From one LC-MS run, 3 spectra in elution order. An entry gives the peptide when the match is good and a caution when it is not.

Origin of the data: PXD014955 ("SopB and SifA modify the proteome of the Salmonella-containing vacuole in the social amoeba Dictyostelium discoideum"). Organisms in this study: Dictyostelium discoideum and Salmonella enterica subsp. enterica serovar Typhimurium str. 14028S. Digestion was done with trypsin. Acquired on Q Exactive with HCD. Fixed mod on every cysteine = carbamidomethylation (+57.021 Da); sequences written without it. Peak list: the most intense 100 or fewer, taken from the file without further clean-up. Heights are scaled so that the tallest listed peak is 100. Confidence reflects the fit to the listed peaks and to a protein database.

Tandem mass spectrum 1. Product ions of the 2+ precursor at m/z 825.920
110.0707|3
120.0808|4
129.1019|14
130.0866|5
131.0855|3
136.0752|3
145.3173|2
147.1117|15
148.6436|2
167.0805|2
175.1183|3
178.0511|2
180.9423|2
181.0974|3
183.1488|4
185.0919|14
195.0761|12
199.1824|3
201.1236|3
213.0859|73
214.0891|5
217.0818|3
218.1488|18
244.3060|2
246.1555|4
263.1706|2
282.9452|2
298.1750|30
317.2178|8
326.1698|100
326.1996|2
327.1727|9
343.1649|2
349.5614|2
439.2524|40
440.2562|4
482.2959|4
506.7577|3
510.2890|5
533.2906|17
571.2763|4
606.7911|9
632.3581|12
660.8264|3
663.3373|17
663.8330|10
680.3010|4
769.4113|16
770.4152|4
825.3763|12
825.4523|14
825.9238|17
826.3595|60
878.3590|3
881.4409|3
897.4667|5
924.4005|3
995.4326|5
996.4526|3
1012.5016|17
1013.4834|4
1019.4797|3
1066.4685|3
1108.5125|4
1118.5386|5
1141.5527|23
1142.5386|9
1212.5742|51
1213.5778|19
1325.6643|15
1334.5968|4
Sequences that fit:
  (fo)-SPLLAEDQHVSEVAK - 85%
Elemental formula: C71H115N19O26 | Bond coverage: 12 of 14 | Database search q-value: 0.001 | Protein match: Vacuolar proton translocating ATPase 100 kDa subunit (vatM, Q54E04) | Stretches of unproven order: S1-P2, S11-E12
Interpreted peaks:
| m/z | ion |
|---|---|
| 110.07 | immonium H |
| 129.10 | y1-H2O |
| 130.09 | y1-NH3 |
| 147.11 | y1 |
| 185.09 | a2 |
| 195.08 | b2-H2O |
| 201.12 | y2-NH3 |
| 213.09 | b2 |
| 214.09 | b2 M+1 |
| 217.08 | internal SE |
| 218.15 | y2 |
| 298.18 | a3 |
| 317.22 | y3 |
| 326.17 | b3 |
| 327.17 | b3 M+1 |
| 439.25 | b4 |
| 440.26 | b4 M+1 |
| 482.30 | a5 |
| 506.76 | y9 2+ |
| 510.29 | b5 |
| 533.29 | y5 |
| 571.28 | y10 2+ |
| 606.79 | y11 2+ |
| 632.36 | y6 |
| 663.34 | y12 2+ |
| 663.83 | y12 2+ M+1 |
| 769.41 | y7 |
| 770.42 | y7 M+1 |
| 897.47 | y8 |
| 1012.50 | y9 |
| 1019.48 | b9 |
| 1118.54 | b10 |
| 1141.55 | y10 |
| 1212.57 | y11 |
| 1213.58 | y11 M+1 |
| 1325.66 | y12 |
| 1334.60 | b12 |

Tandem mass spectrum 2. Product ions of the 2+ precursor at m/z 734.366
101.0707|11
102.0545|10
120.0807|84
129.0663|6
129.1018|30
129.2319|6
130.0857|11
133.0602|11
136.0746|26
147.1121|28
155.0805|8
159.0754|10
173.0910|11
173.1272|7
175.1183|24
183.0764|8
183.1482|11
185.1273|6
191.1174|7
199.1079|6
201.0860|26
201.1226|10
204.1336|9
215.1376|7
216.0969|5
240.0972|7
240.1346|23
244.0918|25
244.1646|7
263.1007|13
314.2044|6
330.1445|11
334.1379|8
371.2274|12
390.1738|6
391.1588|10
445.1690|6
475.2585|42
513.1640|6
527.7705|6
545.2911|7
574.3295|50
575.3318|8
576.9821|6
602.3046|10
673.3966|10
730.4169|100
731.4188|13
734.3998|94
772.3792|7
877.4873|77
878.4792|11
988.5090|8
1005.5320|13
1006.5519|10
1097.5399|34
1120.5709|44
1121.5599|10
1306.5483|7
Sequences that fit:
  EAFN(deam)QFGVVSNVR - 90%
Elemental formula: C65H98N18O21 | Bond coverage: 8 of 12 | Protein match: RNA recognition motif-containing protein RRM (DDB_G0277957, Q54Z21) | Stretches of unproven order: E1-A2, N4-Q5, S10-V12
Interpreted peaks:
| m/z | ion |
|---|---|
| 101.07 | immonium Q |
| 102.05 | a1 |
| 120.08 | immonium F |
| 173.09 | a2 |
| 175.12 | y1 |
| 183.08 | b2-H2O |
| 201.09 | b2 |
| 216.10 | internal N(deam)Q-CO |
| 244.09 | internal N(deam)Q |
| 263.10 | internal FN(deam) |
| 330.14 | b3-H2O |
| 334.14 | internal AFN(deam) |
| 391.16 | internal FN(deam)Q |
| 445.17 | b4-H2O |
| 475.26 | y4 |
| 574.33 | y5 |
| 575.33 | y5 M+1 |
| 673.40 | y6 |
| 730.42 | y7 |
| 731.42 | y7 M+1 |
| 877.49 | y8 |
| 988.51 | y9-NH3 |
| 1120.57 | y10 |

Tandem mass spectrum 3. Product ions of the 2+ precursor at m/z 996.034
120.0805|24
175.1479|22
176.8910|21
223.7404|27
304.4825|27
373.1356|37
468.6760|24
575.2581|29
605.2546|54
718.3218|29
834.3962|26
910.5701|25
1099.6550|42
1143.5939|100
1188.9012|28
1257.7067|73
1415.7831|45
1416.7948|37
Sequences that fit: no peptide assigned